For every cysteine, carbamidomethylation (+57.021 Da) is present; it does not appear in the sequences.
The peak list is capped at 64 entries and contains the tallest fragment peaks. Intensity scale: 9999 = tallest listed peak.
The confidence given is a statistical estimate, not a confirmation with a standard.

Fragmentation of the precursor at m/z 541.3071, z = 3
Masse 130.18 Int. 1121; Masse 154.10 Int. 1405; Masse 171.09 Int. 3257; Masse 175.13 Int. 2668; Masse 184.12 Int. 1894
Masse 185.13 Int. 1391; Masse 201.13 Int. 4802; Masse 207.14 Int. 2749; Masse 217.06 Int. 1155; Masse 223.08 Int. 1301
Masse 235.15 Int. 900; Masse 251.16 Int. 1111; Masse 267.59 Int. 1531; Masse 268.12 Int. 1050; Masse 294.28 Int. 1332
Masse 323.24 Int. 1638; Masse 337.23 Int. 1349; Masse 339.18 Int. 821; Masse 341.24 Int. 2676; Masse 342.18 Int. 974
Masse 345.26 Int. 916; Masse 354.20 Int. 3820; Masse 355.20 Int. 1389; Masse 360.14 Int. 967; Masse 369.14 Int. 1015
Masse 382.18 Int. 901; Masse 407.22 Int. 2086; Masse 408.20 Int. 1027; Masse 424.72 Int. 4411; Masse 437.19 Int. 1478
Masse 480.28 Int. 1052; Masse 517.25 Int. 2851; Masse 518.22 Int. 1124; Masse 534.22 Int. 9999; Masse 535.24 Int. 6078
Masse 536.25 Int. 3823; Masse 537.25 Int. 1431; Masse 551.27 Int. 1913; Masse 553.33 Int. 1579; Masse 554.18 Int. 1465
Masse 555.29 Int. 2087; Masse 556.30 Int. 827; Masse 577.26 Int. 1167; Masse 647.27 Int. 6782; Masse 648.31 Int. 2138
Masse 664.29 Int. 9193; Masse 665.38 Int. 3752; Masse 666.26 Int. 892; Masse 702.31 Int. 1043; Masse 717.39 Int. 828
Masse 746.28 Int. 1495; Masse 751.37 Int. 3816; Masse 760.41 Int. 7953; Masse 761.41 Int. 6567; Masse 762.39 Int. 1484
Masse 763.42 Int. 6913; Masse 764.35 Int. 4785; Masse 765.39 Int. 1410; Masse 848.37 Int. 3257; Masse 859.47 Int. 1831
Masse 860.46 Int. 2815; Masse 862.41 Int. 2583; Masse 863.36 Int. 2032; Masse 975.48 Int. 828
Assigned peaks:
m/z 534.22: y4
m/z 664.29: b6
m/z 760.41: y6
m/z 763.42: b7
m/z 647.27: y5
m/z 665.38: b6 13C
m/z 517.25: y4-NH3
m/z 175.13: y1
m/z 862.41: b8
m/z 648.31: y5 13C
m/z 407.22: b4
m/z 859.47: y7
m/z 267.59: y4++
m/z 437.19: y3
m/z 223.08: a2
m/z 251.16: b2
m/z 382.18: b7++
m/z 975.48: b9
Candidates:
1) HIGVEQVVLLPFDR, high
Modified residues: none | Elemental formula: C75H120N20O20 | Calculated monoisotopic mass: 1620.8988 Da | Intensity explained: 41% | Protein match: Bifunctional riboflavin kinase/FMN adenylyltransferase (Tery_1864, Q114F4) | Species: Trichodesmium erythraeum | Order not fixed by the main ion series: H1-I2, G3-V4, E5-Q6, F12-D13

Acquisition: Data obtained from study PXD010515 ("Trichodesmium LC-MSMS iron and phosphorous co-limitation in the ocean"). Origin (species): Trichodesmium erythraeum IMS101. Sample details: strain: IMS101. Proteins were subjected to digestion with trypsin. Instrument | Orbitrap Fusion. Expect fragment mass errors of up to 0.5 m/z.